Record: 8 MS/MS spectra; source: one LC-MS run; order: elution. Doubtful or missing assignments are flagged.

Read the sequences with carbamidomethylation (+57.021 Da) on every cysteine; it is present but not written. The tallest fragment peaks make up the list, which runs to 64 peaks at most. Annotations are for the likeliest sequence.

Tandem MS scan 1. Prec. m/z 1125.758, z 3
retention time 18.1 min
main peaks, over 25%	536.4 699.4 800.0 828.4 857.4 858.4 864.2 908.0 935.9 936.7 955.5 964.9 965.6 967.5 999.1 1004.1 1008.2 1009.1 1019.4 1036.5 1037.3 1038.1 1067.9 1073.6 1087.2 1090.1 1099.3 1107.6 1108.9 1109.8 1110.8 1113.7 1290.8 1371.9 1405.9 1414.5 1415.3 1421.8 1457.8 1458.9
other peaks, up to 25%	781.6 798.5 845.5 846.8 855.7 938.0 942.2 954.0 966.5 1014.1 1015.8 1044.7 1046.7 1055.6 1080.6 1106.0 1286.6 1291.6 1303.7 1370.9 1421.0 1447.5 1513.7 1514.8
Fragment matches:
536.4  y5
699.4  y6
828.4  y7
864.2  y15²⁺
908.0  y16²⁺
964.9  y18²⁺
1008.2  y19²⁺
1037.3  y20²⁺
1290.8  y24²⁺
1370.9  y25²⁺
1414.5  y26²⁺
1303.7  b12
1447.5  b14
781.6  b16²⁺
1113.7  b22²⁺
1421.0  b27²⁺
Possible identities:
- TGSSQSSCCGQYGSGGSQSCSN[+0.9840]GQHEYGSCGR [0.60]
- TGSSQSSCCGQYGSGGSQ[+0.9840]SCSNGQHEYGSCGR [0.20]
- TGSSQSSCCGQYGSGGSQSCSNGQ[+0.9840]HEYGSCGR [0.10]
- TGSSQSSCCGQYGSGGSQSCSNGQHEYGSCGR at M+1 [0.05]

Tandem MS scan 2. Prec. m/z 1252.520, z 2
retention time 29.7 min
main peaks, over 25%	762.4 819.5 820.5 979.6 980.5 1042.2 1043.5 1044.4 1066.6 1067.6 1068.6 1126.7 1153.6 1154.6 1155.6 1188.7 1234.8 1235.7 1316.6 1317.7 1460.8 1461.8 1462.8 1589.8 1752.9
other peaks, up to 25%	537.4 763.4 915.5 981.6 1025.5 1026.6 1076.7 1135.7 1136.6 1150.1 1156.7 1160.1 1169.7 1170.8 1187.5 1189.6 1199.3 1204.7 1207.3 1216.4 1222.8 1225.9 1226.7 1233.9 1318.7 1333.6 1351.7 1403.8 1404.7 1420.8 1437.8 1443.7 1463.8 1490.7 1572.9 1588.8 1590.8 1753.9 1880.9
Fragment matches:
537.4  y4
1067.6  y9
1154.6  y10
1404.7  y12
1461.8  y13
1589.8  y14
1752.9  y15
1880.9  y16
1135.7  y19²⁺
915.5  b7
1043.5  b8
1187.5  b10
1437.8  b12
1443.7  y13-H2O
1025.5  b8-H2O
1026.6  b8-NH3
1169.7  b10-H2O
1333.6  b11-NH3
1068.6  y9 iso1
1155.6  y10 iso1
1462.8  y13 iso1
1590.8  y14 iso1
1753.9  y15 iso1
Possible identities:
- FSTQCQYQGSYSSCGPQ[+0.9840]FQSR [0.40]
- FSTQCQYQGSYSSCGPQFQSR at M+1 [0.20]
- FSTQCQYQ[+0.9840]GSYSSCGPQFQSR [0.15]
- FSTQCQYQGSYSSCGPQFQ[+0.9840]SR [0.15]

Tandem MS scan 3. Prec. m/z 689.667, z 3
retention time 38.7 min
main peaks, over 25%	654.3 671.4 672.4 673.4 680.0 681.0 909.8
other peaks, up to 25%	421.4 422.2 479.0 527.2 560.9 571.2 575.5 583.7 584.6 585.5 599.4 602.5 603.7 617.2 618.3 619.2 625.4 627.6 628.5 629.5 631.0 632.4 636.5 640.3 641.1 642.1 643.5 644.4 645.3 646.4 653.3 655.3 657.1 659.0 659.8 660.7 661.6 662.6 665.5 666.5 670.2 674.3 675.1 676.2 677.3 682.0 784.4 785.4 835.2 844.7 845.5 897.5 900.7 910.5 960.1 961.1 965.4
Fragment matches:
784.4  y6
897.5  y7
659.8  y10²⁺
909.8  y14²⁺
960.1  y15²⁺
585.5  b9²⁺
642.1  b10²⁺
785.4  y6 iso1
Possible identities:
- FTENTRFCLICNYLSK at M+1 [0.30]

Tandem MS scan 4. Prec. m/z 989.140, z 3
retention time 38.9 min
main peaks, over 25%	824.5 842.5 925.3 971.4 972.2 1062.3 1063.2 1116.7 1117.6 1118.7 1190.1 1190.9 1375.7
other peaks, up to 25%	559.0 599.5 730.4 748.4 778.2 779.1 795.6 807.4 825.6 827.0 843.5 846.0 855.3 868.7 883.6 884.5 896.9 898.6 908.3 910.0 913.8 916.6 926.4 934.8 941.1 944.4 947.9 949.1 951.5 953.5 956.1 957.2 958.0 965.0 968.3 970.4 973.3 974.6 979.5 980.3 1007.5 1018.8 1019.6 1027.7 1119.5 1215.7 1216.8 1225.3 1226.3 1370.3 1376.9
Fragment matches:
1116.7  y10
559.0  y10²⁺
1215.7  y11
1375.7  y12
956.1  y17²⁺
1062.3  y19²⁺
842.5  b7
795.6  b14²⁺
925.3  b16²⁺
824.5  b7-H2O
825.6  b7-H2O iso1
843.5  b7 iso1
1117.6  y10 iso1
1376.9  y12 iso1
Possible identities:
- ENKVEEIPDSTM[+15.9949]SICVPSETVDEIVK at M+1 [0.75]
- EN[+0.9840]KVEEIPDSTM[+15.9949]SICVPSETVDEIVK [0.15]
The extra dalton could be deamidation or an isotope peak.

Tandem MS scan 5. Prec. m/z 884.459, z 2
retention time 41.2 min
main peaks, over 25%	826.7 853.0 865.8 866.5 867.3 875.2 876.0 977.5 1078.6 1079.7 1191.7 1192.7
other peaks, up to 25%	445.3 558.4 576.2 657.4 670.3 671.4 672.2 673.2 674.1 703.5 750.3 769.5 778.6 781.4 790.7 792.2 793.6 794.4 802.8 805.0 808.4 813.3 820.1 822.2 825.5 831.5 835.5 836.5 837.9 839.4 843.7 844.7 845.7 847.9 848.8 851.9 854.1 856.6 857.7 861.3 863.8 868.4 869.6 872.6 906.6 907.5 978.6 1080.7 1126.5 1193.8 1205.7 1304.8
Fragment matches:
906.6  y7
977.5  y8
1078.6  y9
1191.7  y10
1304.8  y11
703.5  y12²⁺
826.7  y14²⁺
576.2  b5
861.3  b8
445.3  b4-H2O
558.4  b5-H2O
671.4  b6-H2O
875.2  p-H2O²⁺
907.5  y7 iso1
978.6  y8 iso1
1079.7  y9 iso1
1192.7  y10 iso1
Possible identities:
- DFVTLLTANTCDIRK at M+1 [0.99]

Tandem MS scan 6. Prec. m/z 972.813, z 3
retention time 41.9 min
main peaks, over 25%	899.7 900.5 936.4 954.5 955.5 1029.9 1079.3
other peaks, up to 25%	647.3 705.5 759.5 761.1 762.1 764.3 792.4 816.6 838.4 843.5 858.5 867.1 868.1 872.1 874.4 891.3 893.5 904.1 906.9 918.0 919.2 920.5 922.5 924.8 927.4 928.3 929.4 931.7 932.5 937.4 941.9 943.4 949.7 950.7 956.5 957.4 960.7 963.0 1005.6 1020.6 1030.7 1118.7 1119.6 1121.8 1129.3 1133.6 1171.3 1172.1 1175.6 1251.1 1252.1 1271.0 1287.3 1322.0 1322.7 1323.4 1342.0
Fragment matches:
899.7  y17²⁺
1029.9  y19²⁺
1079.3  y20²⁺
1129.3  y21²⁺
1251.1  y23²⁺
858.5  b8
1175.6  b11
759.5  b7 or y7-NH3
1005.6  b19²⁺ or b9
Possible identities:
- CLAAEDVVFIGPDTHAIQ[+0.9840]AMGDKIESK [0.55]
- CLAAEDVVFIGPDTHAIQAMGDKIESK at M+1 [0.15]
The extra dalton could be deamidation or an isotope peak.

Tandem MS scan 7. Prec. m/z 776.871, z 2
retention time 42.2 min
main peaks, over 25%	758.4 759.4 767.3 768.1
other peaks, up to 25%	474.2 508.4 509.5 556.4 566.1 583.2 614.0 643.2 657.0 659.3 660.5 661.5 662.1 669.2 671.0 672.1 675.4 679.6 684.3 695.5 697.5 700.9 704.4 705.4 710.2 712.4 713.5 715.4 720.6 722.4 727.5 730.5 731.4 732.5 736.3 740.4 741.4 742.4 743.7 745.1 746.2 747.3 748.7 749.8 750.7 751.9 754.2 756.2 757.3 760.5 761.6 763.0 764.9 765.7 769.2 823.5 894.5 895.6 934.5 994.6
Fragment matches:
474.2  y4
660.5  y5
823.5  y6
894.5  y7
659.3  b6
730.5  b7
712.4  b7-H2O
768.1  p-H2O²⁺
661.5  y5 iso1
895.6  y7 iso1
Possible identities:
- DTNN[+0.9840]NVAYWDVLK [0.15]
- DTNNN[+0.9840]VAYWDVLK [0.10]
- DTN[+0.9840]NNVAYWDVLK [0.10]
The doubt is over which residue is modified.

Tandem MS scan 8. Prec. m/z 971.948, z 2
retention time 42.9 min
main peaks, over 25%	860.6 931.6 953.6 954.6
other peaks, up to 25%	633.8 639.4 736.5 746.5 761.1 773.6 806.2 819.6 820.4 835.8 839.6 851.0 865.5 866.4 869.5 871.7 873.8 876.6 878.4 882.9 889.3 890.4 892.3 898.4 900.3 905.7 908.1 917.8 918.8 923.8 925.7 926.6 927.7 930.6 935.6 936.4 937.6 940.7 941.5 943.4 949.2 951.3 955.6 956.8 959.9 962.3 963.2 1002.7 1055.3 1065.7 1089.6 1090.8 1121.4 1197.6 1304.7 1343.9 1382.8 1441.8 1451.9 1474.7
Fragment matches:
746.5  y6
860.6  y7
931.6  y8
1002.7  y9
1089.6  y10
1304.7  y12
1451.9  y13
639.4  b5
941.5  b8
1197.6  b11
1090.8  y10 iso1
Possible identities:
- N[+0.9840]NVYFSQSAANLDNAWK [0.70]
- NN[+0.9840]VYFSQSAANLDNAWK [0.30]
The doubt is over which residue is modified.

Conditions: The sample was obtained from Homo sapiens. The study asks how ATAD5, a PCNA unloader, limits R-loops at transcription-replication conflicts. Strep-tagged ATAD5 was pulled down from nuclear extracts of transfected HEK293T cells and compared with mock pull-downs to identify interacting proteins such as RNA helicases. HEK293T nuclear extracts, Strep-Tactin pull-down of Strep-tagII-ATAD5, desthiobiotin elution, SDS-PAGE, in-gel trypsin digestion; EASY-nLC 1200 with PepMap C18 column, Orbitrap Fusion Lumos MS/MS. Sample details: strain: HEK293T; material: nuclear extract; treatment: bait Strep-tagII-ATAD5; extract: Strep-Tactin pull-down. The proteins had been digested by trypsin. How were the spectra acquired? On Orbitrap Fusion Lumos, using CID. Low-resolution MS/MS; allow 0.5 m/z on fragment masses.